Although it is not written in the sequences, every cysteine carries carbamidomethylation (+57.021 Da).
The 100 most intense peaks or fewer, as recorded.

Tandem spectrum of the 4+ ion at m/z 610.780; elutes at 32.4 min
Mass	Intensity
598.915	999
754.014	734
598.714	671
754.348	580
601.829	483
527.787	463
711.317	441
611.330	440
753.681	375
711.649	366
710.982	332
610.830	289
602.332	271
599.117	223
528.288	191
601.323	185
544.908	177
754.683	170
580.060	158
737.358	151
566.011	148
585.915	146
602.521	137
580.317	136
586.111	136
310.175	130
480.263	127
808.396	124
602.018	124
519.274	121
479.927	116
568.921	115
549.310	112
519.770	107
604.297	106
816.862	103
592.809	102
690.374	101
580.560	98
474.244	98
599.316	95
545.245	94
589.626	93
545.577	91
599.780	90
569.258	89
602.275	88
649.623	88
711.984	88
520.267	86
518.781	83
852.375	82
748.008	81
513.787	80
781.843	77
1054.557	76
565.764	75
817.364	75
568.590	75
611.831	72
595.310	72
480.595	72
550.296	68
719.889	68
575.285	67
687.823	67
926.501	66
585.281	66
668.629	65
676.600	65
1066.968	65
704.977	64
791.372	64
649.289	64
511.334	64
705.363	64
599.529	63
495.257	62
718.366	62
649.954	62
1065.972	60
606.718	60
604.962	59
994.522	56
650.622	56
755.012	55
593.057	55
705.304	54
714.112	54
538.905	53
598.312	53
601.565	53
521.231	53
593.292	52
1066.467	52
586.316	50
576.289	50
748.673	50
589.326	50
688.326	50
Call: KGEPHVCITM(ox)YGDGAANQGQKY (probable)
Formula: C103H158N30O35S2
Calculated mass: 2439.0947 Da
Bond coverage: 7 of 21
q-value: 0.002
Protein's organism: Chlamydomonas reinhardtii
Precursor neutral mass: 2439.091 Da
Stretches of unproven order: K1-M10, Y11-G14, N17-Q18, G19-Q20
Explained peaks: {"310.175": "y2", "495.257": "y4", "521.231": "b14³⁺", "544.908": "b15³⁺", "545.245": "b15³⁺ isotope", "545.577": "b15³⁺ 2nd isotope", "568.590": "b16³⁺", "568.921": "b16³⁺ isotope", "569.258": "b16³⁺ 2nd isotope", "585.281": "b10²⁺", "649.289": "b18³⁺", "649.623": "b18³⁺ isotope", "649.954": "b18³⁺ 2nd isotope", "710.982": "b20³⁺", "711.317": "b20³⁺ isotope", "711.649": "b20³⁺ 2nd isotope", "711.984": "b20³⁺ 3rd isotope", "737.358": "y6", "753.681": "b21³⁺", "754.014": "b21³⁺ isotope", "754.348": "b21³⁺ 2nd isotope", "754.683": "b21³⁺ 3rd isotope", "791.372": "y7-NH3", "808.396": "y7", "816.862": "b15²⁺", "817.364": "b15²⁺ isotope", "852.375": "b16²⁺", "1065.972": "b20²⁺", "1066.467": "b20²⁺ isotope", "1066.968": "b20²⁺ 2nd isotope"}

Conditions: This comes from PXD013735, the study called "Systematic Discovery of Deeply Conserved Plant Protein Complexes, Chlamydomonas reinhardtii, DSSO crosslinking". The material is from Chlamydomonas reinhardtii. Recorded for this sample: run type: fraction series; strain: UTEX 90; material: whole-cell native extract; treatment: DSSO crosslinking (0.5 mM, 1 hour); extract: size exclusion chromatography fraction of native extract; fraction: SEC fraction 16. The peptides come from proteins digested with chymotrypsin. Fragmentation: CID; instrument: Orbitrap Fusion Lumos.